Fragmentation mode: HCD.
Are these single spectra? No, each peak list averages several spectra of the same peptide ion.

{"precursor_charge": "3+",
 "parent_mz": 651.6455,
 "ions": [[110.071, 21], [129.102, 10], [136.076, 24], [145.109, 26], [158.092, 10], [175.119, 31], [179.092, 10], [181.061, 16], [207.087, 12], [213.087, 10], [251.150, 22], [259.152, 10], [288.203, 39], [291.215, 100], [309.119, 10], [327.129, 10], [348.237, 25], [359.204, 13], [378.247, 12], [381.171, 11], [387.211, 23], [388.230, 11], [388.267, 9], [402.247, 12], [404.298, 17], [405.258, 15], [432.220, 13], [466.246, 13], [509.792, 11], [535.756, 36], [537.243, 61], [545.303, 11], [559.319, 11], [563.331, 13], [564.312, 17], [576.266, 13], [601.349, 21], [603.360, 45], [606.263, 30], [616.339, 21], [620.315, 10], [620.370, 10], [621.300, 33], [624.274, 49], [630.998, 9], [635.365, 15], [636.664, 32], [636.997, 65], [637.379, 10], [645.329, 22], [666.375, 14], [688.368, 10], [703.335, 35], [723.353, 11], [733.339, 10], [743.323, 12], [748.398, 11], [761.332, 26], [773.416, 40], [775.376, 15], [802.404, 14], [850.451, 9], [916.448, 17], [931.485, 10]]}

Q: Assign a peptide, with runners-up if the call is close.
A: (itraq4)-NYDSHIYNVGENDIR 99%

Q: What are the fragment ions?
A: b3 = 537.243; b4 = 624.274; y2 = 288.203; y6 = 703.335; y1 = 175.119; b4-H2O = 606.263; b5 = 761.332; whole tag = 145.109; Imm-Y = 136.076; Imm-H = 110.071; y8 = 916.448; y7 = 802.404; b8 2+ = 576.266; b5-H2O = 743.323; b5 2+ = 381.171; y1-NH3 = 158.092; a5 = 733.339; b1 = 259.152

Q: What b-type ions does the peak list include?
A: b1, b3, b4, b5 and b8.

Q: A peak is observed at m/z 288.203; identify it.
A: The ion at m/z 288.203 is y2, corresponding to the last 2 residues (IR), charge 1+.

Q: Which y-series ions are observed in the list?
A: y1, y2, y6, y7 and y8.